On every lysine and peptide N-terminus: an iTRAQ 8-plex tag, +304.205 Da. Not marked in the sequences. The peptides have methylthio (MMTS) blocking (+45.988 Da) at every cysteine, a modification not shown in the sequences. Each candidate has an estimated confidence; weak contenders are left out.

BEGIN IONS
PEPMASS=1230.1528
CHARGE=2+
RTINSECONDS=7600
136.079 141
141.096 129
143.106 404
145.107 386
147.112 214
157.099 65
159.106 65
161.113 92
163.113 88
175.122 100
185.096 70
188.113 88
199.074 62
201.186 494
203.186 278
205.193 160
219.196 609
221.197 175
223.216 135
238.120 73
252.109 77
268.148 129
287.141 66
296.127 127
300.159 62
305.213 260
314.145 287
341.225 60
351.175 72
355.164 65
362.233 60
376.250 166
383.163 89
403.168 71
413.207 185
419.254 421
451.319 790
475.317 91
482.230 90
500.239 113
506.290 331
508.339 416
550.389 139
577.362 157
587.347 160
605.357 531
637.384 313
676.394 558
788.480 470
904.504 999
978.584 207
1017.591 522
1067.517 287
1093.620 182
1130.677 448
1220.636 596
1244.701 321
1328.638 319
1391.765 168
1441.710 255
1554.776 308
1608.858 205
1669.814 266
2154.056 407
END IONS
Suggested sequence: NSVALDIINFGEEDEGK at M+1
Estimated probability: 90%
Explained intensity: 54% | Residues whose order the peaks leave open: G11-D14
Peak labels:
| m/z | ion |
|---|---|
| 305.213 | tag ion |
| 419.254 | b1 |
| 451.319 | y1 |
| 506.290 | b2 |
| 508.339 | y2 |
| 577.362 | a3 |
| 587.347 | b3-H2O |
| 605.357 | b3 |
| 637.384 | y3 |
| 676.394 | b4 |
| 904.504 | b6 |
| 1017.591 | b7 |
| 1067.517 | y7 |
| 1130.677 | b8 |
| 1220.636 | precursor-H2O++ |
| 1244.701 | b9 |
| 1328.638 | y9 |
| 1391.765 | b10 |
| 1441.710 | y10 |
| 1554.776 | y11 |
| 1669.814 | y12 |

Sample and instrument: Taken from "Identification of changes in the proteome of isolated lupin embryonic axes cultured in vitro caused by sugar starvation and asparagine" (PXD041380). The study's record names Lupinus albus and Lupinus mutabilis. Sample details: material: embryonic axes; time: 96 h in vitro culture; medium: Heller medium. Digestion of the proteins employed trypsin. Data were collected on Q Exactive.